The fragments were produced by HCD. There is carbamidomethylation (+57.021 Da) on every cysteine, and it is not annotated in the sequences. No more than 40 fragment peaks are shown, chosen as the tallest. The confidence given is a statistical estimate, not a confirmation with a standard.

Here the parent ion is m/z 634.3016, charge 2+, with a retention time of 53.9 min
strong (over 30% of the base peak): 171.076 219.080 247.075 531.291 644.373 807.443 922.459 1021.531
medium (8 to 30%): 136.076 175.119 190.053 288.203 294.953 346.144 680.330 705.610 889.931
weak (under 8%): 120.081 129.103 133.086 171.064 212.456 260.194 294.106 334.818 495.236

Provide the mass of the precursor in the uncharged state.
1266.589 Da = 2 × (m/z − 1.00728).

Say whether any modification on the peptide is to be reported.
Modifications to report: none.

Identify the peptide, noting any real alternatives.
DMVDYLNELR
How sure: 0.99

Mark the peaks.
Y immonium	136.076
y1	175.119
a2	219.080
b2	247.075
y2	288.203
b3	346.144
y4	531.291
y5	644.373
y6	807.443
y7	922.459
y8	1021.531

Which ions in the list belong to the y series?
y1, y2, y4, y5, y6, y7 and y8.